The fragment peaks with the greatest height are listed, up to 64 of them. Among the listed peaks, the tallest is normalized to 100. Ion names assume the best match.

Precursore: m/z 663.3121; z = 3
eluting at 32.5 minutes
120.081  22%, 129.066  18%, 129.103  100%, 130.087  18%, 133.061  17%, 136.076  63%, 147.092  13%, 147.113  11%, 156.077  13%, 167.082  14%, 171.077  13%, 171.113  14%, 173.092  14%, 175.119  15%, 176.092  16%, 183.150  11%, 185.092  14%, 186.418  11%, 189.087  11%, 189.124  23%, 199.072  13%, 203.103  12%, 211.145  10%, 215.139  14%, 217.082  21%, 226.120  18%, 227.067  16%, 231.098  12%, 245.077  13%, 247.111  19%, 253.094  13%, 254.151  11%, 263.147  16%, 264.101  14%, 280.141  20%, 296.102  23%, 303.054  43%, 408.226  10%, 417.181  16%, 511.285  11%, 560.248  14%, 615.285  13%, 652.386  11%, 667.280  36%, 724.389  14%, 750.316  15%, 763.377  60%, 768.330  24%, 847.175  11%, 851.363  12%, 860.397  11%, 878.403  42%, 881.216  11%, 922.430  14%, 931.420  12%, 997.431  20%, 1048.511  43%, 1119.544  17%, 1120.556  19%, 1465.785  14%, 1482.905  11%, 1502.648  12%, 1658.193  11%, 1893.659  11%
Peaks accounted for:
189.124	y2
763.377	y7
878.403	y8
1048.511	y10
1119.544	y11
280.141	b3
667.280	b7
768.330	b8
997.431	b11
171.113	y2-H2O
860.397	y8-H2O
750.316	b8-H2O
851.363	b9-H2O
417.181	int(GLDM)
1120.556	y11 M+1
Call: AAHSEGNTTAGLDMREGTIG
Posterior probability: 0.90
Mods: none
Theoretical neutral mass: 1986.9065 Da
Share of listed intensity explained: 31%
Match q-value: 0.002
Organism: Homo sapiens
Peptide ends: one end was not made by the enzyme
Order not fixed by the main ion series: A1-H3, S4-N7, M14-T18, I19-G20

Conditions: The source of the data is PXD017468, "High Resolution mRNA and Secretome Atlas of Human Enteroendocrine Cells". The sample was prepared from Homo sapiens. Human gut organoids were induced to form enteroendocrine cells by transient NEUROG3 expression to map the hormones and peptides these cells secrete. Conditioned media from forskolin-stimulated organoids were split by a 10 kDa filter, and the endogenous peptide filtrate was analysed by LC-MS. Ileal enteroendocrine organoid secretomes are compared with control organoids in triplicate. The sample: material: organoid conditioned medium; treatment: forskolin; dose: 10 µM; time: 24 h secretion after 5 days differentiation; extract: 10 kDa filtrate, endogenous peptides. The peptides come from proteins digested with trypsin. Precursors were fragmented using HCD; instrument: Q Exactive HF.